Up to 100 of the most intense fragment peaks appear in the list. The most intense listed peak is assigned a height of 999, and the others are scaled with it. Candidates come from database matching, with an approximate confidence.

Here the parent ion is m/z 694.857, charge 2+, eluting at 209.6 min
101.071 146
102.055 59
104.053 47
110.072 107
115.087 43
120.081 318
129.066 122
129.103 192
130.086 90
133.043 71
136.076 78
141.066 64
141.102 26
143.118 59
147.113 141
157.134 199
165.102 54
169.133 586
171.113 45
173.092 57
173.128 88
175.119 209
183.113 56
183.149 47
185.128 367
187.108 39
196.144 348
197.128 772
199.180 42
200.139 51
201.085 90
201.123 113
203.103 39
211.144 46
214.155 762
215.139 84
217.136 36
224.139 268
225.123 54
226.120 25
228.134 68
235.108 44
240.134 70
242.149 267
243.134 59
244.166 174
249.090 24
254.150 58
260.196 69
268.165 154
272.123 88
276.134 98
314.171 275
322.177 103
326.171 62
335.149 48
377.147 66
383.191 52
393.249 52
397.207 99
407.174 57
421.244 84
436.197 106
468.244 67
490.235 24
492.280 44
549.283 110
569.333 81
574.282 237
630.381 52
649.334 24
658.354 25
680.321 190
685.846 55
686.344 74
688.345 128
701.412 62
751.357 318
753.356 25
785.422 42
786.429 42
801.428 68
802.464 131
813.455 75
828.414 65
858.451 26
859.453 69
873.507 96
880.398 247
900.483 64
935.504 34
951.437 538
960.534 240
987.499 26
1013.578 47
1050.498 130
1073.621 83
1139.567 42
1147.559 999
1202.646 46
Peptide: QLPVAEAMLTC(+57.02)R
Estimated confidence: near certain, 99%
Not ruled out: none
Monoisotopic mass: 1387.6952 Da
Species: Homo sapiens
Measured neutral mass: 1387.699 Da
Fragment matches:
* 101.071 = a1
* 102.055 = immonium E
* 104.053 = immonium M
* 133.043 = immonium C(cam)
* 175.119 = y1
* 214.155 = a2
* 224.139 = b2-H2O
* 225.123 = b2-NH3
* 242.149 = b2
* 268.165 = int PVA
* 272.123 = int AEA
* 322.177 = b3-NH3
* 335.149 = y2
* 397.207 = int PVAE
* 421.244 = b4-NH3
* 436.197 = y3
* 468.244 = int PVAEA
* 492.280 = b5-NH3
* 549.283 = y4
* 574.282 = y10²⁺
* 680.321 = y5
* 685.846 = parent-H2O²⁺
* 686.344 = parent-NH3²⁺
* 751.357 = y6
* 880.398 = y7
* 935.504 = b9-H2O
* 951.437 = y8
* 1050.498 = y9
* 1147.559 = y10

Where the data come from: Taxon: Homo sapiens. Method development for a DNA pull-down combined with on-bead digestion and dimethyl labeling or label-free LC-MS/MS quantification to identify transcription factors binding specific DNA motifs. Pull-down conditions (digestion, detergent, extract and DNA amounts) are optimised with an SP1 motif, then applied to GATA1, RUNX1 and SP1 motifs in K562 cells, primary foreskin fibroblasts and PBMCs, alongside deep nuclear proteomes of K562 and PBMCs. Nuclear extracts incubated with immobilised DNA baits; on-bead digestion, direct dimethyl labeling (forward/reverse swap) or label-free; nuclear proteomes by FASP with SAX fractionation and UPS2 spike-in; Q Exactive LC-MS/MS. Conditions of this sample: material: peripheral blood mononuclear cell nuclear extract; treatment: none (nuclear proteome); extract: nuclear extract, FASP digest; method: label-free, SAX fractionation; fraction: SAX pH 11. MS/MS fragmentation: HCD.